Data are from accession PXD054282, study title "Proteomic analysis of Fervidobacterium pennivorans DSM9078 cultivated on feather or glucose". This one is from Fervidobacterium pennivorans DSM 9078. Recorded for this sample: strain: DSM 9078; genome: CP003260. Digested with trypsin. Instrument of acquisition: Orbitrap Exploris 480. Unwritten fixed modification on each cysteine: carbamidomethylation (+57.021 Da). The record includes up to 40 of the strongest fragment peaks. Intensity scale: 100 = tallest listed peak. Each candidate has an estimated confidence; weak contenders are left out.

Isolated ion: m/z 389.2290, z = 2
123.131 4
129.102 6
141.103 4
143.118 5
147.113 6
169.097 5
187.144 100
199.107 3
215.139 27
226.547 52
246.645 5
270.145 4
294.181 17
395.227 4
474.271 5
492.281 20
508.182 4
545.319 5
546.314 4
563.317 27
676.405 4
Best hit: TLAPTFK
Confidence: 99%
Not ruled out: n/a
Modifications: none
Monoisotopic mass: 776.4432 Da
Error: +0.3 ppm
Explained intensity: 76%
Cleavages seen: 6 of 6
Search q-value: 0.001
Taxon: Fervidobacterium pennivorans
Order taken from the database: none
Fragment ions:
129.102  y1-18
141.103  internal-AP-28
147.113  y1
169.097  internal-AP
187.144  a2
199.107  internal-PT
215.139  b2
246.645  y4^2+
270.145  internal-APT
294.181  y2
395.227  y3
474.271  y4-18
492.281  y4
563.317  y5
676.405  y6